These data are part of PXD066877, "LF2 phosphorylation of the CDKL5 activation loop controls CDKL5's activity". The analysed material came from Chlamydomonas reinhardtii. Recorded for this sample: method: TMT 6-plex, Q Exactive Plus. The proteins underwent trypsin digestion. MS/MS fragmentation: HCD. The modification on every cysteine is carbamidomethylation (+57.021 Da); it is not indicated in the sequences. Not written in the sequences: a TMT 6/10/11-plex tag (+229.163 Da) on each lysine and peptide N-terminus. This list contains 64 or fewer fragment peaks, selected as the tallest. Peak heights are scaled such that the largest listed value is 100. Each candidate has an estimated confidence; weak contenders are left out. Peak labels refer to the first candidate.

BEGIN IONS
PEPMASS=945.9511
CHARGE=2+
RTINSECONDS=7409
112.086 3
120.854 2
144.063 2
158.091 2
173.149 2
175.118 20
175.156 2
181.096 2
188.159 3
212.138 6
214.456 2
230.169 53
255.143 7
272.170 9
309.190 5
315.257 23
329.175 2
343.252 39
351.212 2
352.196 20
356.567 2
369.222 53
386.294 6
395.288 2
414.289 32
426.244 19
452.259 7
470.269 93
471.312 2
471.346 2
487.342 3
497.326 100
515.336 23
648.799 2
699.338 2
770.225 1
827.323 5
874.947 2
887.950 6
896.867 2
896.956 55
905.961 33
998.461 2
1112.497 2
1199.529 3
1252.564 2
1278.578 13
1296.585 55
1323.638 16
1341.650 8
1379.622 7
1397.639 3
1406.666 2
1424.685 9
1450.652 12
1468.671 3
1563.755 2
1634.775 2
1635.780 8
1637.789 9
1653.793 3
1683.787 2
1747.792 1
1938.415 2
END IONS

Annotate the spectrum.
175.118 -> y1+ +R, 272.170 -> y2+ +P, 369.222 -> y3+ +P, 470.269 -> y4+ +T, 699.338 -> y7+ +GGD, 998.461 -> y12+, 1112.497 -> y14+ +GG, 1199.529 -> y15+ +S, 1296.585 -> y16+ +P, 648.799 -> y16++, 343.252 -> b1+ +L, 414.289 -> b2+ +A, 158.091 -> y1-NH3+, 255.143 -> y2-NH3+, 351.212 -> y3-H2O+, 352.196 -> y3-NH3+, 452.259 -> y4-H2O+, 1278.578 -> y16-H2O+, 1379.622 -> y17-H3PO4+, 1450.652 -> y18-H3PO4+, 497.326 -> b3-H3PO4+, 1323.638 -> b15-H3PO4+, 1424.685 -> b16-H3PO4+, 315.257 -> a1+, 386.294 -> a2+, 896.956 -> precursor-H3PO4++, 112.086 -> immonium R-NH3, 230.169 -> whole tag

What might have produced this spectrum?
LAT(ph)PSGGGGGGAGGDTPPR
Posterior probability: 98%

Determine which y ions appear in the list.
y1, y2, y3, y4, y7, y12, y14, y15 and y16.

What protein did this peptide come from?
Dynein regulatory complex subunit 7 (CHLRE_14g612700v5, A0A2K3CXC4), residues 1085 to 1103.